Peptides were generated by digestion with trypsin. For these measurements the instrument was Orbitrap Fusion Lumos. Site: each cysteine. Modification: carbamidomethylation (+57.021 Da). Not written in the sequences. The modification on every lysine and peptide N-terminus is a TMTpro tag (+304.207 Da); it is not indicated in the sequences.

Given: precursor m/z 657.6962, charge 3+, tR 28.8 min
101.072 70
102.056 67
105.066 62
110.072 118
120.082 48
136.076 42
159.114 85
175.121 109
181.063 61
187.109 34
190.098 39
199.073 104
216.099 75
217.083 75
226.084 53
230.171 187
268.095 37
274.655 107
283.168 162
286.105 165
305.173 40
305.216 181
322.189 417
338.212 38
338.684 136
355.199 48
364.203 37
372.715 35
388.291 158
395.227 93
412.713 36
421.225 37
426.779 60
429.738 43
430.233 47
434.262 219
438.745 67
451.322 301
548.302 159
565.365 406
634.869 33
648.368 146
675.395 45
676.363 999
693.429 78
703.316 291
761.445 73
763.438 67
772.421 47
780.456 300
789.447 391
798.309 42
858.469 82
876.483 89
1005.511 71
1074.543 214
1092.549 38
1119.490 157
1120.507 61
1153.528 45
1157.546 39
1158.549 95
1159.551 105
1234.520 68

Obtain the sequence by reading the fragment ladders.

The precursor ion (m/z 657.6962, charge 3+) has a neutral mass of 1970.067 Da.

y ions read from the C-terminal end; the starting point is water plus a proton (19.018):
y1 451.322: +432.304 = K(+304.21)
y2 565.365: +114.043 = N
y3 693.429: +128.064 = Q
y4 780.456: +87.027 = S
Delta mass, final y ion to intact peptide (MH+): 1190.62 = an open gap

The b ions, taken from the N-terminus, build up from a proton (1.007):
b1 434.262: +433.255 = E with the terminal +304.21
b2 548.302: +114.040 = N
b3 676.363: +128.061 = Q
b4 789.447: +113.084 = L/I
b5 876.483: +87.036 = S
b6 1005.511: +129.028 = E
b7 1092.549: +87.038 = S

The complement of y 780.456 lies 99.08 from b 1092.549: V

So the match is ENQLSESVSQNK, and its mass works out to 1970.057 Da. The mass differences alone cannot distinguish L from I.

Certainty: 99%
Fragment annotation: b3 = 676.363, y2 = 565.365, b4 = 789.447, y1 = 451.322, y4 = 780.456, b1 = 434.262, b7-H2O = 1074.543, intact tag = 305.216, b2 = 548.302, y9²⁺ = 648.368, int SE-H2O = 199.073, b5 = 876.483, int SV-CO = 159.114, b5-H2O = 858.469, y3 = 693.429, int SQ = 216.099, int SE = 217.083, b6 = 1005.511, imm(Q) = 101.072, y4-NH3 = 763.438, imm(E) = 102.056, b4-NH3 = 772.421, b7 = 1092.549, int SV = 187.109